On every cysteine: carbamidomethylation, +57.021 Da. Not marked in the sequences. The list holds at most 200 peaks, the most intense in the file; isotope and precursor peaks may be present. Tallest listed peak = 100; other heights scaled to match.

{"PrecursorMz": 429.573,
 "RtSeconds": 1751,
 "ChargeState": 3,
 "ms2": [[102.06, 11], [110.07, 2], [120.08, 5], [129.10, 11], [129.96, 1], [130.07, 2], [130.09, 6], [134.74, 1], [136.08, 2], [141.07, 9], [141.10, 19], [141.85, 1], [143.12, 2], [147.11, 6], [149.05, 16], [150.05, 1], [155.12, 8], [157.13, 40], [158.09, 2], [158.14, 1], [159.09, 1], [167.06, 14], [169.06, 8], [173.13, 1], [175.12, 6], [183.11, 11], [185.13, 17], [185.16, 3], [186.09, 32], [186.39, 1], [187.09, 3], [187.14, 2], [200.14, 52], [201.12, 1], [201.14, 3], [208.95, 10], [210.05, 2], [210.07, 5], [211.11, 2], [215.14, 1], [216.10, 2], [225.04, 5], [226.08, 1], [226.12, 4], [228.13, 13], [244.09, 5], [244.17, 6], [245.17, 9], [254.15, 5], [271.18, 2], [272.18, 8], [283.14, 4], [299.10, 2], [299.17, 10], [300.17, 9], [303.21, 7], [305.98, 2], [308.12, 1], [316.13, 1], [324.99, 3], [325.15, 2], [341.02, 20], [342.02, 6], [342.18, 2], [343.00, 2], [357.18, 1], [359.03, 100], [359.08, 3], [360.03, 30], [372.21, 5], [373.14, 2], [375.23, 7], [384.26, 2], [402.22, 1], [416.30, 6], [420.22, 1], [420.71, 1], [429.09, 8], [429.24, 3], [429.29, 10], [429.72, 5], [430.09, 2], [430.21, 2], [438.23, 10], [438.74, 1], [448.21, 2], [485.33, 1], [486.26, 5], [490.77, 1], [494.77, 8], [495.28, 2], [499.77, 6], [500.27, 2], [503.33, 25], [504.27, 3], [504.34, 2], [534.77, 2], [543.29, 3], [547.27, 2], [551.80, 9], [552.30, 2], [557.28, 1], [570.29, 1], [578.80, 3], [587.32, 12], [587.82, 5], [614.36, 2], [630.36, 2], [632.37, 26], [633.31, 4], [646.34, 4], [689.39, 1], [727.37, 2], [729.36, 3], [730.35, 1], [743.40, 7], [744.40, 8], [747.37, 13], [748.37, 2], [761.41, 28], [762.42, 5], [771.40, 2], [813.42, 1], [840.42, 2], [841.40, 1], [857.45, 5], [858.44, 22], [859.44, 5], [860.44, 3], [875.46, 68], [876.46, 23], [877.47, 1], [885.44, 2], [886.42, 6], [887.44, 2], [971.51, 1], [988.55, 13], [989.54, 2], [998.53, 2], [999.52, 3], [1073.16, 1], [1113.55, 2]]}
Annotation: 147.11 [y1]; 303.21 [y2]; 416.30 [y3]; 503.33 [y4]; 632.37 [y5]; 761.41 [y6]; 875.46 [y7]; 438.23 [y7 2+]; 988.55 [y8]; 494.77 [y8 2+]; 551.80 [y9 2+]; 587.32 [y10 2+]; 185.13 [b2]; 299.17 [b3]; 129.10 [y1-H2O]; 130.09 [y1-NH3]; 200.14 [y3-NH3 2+]; 614.36 [y5-H2O]; 743.40 [y6-H2O]; 372.21 [y6-H2O 2+]; 857.45 [y7-H2O]; 858.44 [y7-NH3]; 971.51 [y8-NH3]; 486.26 [y8-NH3 2+]; 543.29 [y9-NH3 2+]; 578.80 [y10-NH3 2+]; 157.13 [a2]; 271.18 [a3]; 158.09 [AN-CO internal]; 173.13 [SI-CO internal]; 183.11 [SI-H2O internal]; 186.09 [AN internal]; 201.12 [SI internal]; 216.10 [NE-CO internal]; 226.08 [NE-H2O internal]; 244.09 [NE internal]; 342.18 [NIN internal]; 373.14 [NEE internal]; 102.06 [immonium E]; 158.14 [a2 isotope]; 438.74 [y7 2+ isotope]; 495.28 [y8 2+ isotope]; 552.30 [y9 2+ isotope]; 587.82 [y10 2+ isotope]; 762.42 [y6 isotope]; 859.44 [y7-NH3 isotope]; 860.44 [y7-NH3 2nd isotope]; 876.46 [y7 isotope]
Sequence: LANINEESIRK
Certainty: 99%
Could also be: -
Modified residues: none
Elemental formula: C54H95N17O19
Bond coverage: 10 of 10
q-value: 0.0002
Species: Clostridioides difficile
Likely co-fragmented peptide: INENVIR [z=2] - 175.12 [y1]; 228.13 [b2]; 357.18 [b3]; 570.29 [b5]; 630.36 [y5]; 744.40 [y6]

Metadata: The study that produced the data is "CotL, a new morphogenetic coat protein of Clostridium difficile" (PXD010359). The sample comes from Clostridioides difficile 630. Recorded for this sample: strain: 630; material: spores; extract: total spore proteins, urea 8 M. The enzyme used for digestion was trypsin. Note that the data were acquired on Q Exactive HF with HCD fragmentation.